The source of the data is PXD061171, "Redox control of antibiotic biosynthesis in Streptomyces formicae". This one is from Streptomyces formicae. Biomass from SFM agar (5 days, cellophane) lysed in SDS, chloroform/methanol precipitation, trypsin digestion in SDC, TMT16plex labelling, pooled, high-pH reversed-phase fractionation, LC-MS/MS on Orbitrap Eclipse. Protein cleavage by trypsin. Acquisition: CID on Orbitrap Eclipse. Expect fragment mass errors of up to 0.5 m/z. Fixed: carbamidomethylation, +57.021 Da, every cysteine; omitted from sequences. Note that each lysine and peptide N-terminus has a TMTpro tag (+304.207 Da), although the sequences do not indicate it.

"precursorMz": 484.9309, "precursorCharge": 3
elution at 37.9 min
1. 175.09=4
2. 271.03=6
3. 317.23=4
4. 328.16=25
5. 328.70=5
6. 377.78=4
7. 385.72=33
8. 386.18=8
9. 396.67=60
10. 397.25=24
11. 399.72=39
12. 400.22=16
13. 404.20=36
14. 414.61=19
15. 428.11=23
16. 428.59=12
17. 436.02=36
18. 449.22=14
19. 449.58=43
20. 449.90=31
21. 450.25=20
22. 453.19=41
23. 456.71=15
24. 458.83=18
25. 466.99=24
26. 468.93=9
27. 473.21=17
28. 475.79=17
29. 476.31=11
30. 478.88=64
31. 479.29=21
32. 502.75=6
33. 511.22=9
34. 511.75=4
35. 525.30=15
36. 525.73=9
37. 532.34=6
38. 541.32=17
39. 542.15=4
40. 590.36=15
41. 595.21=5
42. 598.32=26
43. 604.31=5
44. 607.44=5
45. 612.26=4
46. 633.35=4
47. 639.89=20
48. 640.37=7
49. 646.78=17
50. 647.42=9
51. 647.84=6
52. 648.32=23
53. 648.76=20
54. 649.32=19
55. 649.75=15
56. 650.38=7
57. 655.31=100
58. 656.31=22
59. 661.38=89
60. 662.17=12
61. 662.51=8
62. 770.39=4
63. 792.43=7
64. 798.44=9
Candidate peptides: {"VWAHGGHSAAR": "99%"}
PTMs: only the fixed ones
Monoisotopic mass: 1451.7707 Da
Error: +0.1 ppm
Explained intensity: 48%
Backbone bonds with an ion: 9 of 10
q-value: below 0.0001
Protein match: Mycothiol acetyltransferase (mshD, A0A291QAJ3)
Protein positions: 124-134
Residues the ladder does not order: V1-W2
Assigned peaks:
y1	175.09
y3	317.23
y4	404.20
y5	541.32
y5++	271.03
y6	598.32
y7	655.31
y7++	328.16
y8	792.43
y8++	396.67
b2	590.36
b3	661.38
b4	798.44
b4++	399.72
b6++	456.71
b9++	604.31
b10++	639.89
y4-H2O	386.18
a3	633.35
b7++ or y10++	525.30
parent-H2O+++	478.88
y5 isotope	542.15
y7 isotope	656.31